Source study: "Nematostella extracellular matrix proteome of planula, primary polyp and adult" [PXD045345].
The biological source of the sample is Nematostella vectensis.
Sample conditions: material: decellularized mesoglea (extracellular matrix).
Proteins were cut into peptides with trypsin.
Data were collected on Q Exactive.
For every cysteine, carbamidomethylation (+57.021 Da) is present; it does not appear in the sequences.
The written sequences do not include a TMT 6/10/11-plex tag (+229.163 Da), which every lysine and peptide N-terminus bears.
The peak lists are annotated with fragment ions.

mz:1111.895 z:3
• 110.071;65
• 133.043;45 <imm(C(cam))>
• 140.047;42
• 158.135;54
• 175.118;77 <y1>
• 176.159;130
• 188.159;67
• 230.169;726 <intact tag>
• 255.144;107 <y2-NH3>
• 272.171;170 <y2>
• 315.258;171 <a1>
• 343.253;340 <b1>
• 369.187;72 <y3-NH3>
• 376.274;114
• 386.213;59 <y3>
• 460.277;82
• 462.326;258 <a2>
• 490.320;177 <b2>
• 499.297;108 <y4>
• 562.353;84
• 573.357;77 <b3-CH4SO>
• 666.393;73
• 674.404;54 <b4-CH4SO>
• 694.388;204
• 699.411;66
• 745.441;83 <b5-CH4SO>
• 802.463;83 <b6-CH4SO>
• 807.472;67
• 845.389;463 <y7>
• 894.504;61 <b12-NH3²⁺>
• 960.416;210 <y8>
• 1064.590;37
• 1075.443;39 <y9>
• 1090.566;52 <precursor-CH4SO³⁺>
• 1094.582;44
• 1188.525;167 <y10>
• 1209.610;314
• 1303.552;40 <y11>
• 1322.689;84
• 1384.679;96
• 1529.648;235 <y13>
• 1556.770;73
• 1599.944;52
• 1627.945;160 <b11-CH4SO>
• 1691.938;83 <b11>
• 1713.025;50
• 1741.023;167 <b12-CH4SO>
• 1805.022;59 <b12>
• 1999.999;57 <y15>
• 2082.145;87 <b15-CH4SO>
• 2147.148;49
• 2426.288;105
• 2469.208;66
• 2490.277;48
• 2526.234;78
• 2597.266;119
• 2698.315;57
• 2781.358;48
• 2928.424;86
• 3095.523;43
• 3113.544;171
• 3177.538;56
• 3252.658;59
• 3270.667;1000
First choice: LFM(ox)TAGPLEEKLPEDIDDGCEINPR (secure, 99%)
Modified residues: oxidation on M3; Chemical formula: C139[13C]8H235N33[15N]2O48S2; Intensity explained: 54%; Backbone bonds with an ion: 14 of 24; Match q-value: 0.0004; Neutral mass: 3332.663 Da; Residues whose order the peaks leave open: M3-E10, P13-E14, G19-E21